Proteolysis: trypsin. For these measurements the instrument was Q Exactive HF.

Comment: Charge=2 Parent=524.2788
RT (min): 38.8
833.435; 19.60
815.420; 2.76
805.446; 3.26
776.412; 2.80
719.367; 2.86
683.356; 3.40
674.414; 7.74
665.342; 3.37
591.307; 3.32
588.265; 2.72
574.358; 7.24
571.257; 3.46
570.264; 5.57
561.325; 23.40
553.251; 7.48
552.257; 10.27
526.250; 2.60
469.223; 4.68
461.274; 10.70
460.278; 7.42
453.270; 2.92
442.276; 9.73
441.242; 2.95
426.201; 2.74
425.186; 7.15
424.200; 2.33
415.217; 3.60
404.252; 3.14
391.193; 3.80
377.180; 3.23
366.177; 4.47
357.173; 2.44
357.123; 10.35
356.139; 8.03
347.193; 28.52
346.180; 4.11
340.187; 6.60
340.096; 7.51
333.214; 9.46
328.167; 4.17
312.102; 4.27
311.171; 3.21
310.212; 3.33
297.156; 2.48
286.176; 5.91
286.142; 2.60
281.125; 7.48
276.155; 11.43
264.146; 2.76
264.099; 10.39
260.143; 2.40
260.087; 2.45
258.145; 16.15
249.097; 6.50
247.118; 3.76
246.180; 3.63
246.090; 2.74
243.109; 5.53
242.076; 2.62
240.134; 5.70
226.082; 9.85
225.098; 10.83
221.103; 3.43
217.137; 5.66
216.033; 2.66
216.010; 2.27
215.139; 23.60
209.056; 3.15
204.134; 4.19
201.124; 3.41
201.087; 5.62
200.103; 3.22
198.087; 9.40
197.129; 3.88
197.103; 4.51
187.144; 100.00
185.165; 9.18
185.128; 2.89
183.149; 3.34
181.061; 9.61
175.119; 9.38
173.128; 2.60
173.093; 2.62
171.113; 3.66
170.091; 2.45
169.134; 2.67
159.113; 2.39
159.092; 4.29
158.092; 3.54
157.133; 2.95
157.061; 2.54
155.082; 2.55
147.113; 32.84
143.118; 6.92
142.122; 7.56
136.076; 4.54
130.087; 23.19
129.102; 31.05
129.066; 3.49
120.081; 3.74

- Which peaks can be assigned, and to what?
  147.113	y1 +K
276.155	y2 +E
347.193	y3 +A
460.278	y4 +I
561.325	y5 +T
674.414	y6 +I
805.446	y7 +M
243.109	b2 +QN
129.102	y1-H2O
130.087	y1-NH3
258.145	y2-H2O
225.098	b2-H2O
226.082	b2-NH3
356.139	b3-H2O
357.123	b3-NH3
469.223	b4-H2O
571.257	b5-NH3
683.356	b6-H2O
286.176	int TIA
328.167	int MIT-H2O
346.180	int MIT
415.217	int TIAE

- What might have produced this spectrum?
  1. QNMITIAEK (near certain, 99%)
Likely also present: TLGSDLGASVK (2+), giving b2 215.139, y2 246.180, y3 333.214, y4 404.252, y5 461.274, y6 574.358, y8 776.412, y9 833.435